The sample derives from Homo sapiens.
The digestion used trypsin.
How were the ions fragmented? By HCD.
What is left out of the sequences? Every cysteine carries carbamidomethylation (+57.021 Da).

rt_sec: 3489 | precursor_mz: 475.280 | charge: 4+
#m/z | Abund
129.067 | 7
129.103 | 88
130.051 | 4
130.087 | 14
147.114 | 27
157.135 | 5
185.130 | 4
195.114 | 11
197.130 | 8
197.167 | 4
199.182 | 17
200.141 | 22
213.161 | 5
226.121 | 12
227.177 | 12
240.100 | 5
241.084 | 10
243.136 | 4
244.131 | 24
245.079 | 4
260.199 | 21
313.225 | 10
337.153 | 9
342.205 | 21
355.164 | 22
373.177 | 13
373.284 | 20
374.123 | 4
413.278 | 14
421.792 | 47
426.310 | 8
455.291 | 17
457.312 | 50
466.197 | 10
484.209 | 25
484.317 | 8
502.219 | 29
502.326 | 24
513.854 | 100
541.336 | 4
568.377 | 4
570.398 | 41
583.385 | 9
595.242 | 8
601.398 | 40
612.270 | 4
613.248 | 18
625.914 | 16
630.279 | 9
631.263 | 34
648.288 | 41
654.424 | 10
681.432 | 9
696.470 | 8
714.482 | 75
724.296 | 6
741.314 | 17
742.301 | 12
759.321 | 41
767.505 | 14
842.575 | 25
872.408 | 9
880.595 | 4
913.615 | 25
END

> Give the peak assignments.
147.11 -> y1+, 260.20 -> y2+, 373.28 -> y3+, 502.33 -> y4+, 601.40 -> y5+, 714.48 -> y6+, 842.58 -> y7+, 421.79 -> y7++, 913.62 -> y8+, 457.31 -> y8++, 513.85 -> y9++, 570.40 -> y10++, 244.13 -> b2+, 373.18 -> b3+, 502.22 -> b4+, 631.26 -> b5+, 759.32 -> b6+, 872.41 -> b7+, 129.10 -> y1-H2O+, 130.09 -> y1-NH3+, 484.32 -> y4-H2O+, 583.39 -> y5-H2O+, 696.47 -> y6-H2O+, 413.28 -> y7-NH3++, 625.91 -> y11-NH3++, 226.12 -> b2-H2O+, 355.16 -> b3-H2O+, 484.21 -> b4-H2O+, 613.25 -> b5-H2O+, 741.31 -> b6-H2O+, 742.30 -> b6-NH3+, 157.14 -> LA-CO internal, 185.13 -> LA internal, 199.18 -> IL-CO internal, 200.14 -> AK internal, 213.16 -> IV internal, 227.18 -> IL internal, 243.14 -> EL internal, 245.08 -> DE internal, 313.23 -> LAK internal, 342.21 -> IVE internal, 374.12 -> DEE internal, 426.31 -> ILAK internal, 455.29 -> IVEL internal

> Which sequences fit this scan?
- KDEEEQILAKIVELLK - 0.99

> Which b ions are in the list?
b2, b3, b4, b5, b6 and b7.

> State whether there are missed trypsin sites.
Yes: after K1 and K10 (2 in all).

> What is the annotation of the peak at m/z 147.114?
The ion observed at m/z 147.114 is y1+. It represents the last residue (K), charge 1+.

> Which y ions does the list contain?
y1, y2, y3, y4, y5, y6, y7, y8, y9 and y10.